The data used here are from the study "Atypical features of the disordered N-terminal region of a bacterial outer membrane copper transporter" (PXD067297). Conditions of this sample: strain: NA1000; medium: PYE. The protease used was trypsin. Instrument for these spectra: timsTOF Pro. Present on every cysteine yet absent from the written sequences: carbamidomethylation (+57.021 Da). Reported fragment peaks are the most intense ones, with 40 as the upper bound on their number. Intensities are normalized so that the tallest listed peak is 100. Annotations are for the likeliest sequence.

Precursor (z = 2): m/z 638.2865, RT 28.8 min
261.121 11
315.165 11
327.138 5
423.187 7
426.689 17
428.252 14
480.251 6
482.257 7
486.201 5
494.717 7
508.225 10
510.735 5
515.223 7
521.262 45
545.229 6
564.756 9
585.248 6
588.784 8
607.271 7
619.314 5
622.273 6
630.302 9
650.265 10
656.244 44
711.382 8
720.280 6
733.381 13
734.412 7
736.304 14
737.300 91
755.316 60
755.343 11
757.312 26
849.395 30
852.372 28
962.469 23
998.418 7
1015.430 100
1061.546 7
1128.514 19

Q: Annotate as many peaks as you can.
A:
| m/z | ion |
|---|---|
| 426.689 | b8 2+ |
| 508.225 | b9 2+ |
| 521.262 | y4 |
| 564.756 | b10 2+ |
| 656.244 | b6 |
| 737.300 | b7-H2O |
| 755.316 | b7 |
| 852.372 | b8 |
| 1015.430 | b9 |
| 1128.514 | b10 |

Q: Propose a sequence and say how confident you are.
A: DCAAHTVPYIE - near certain, 98%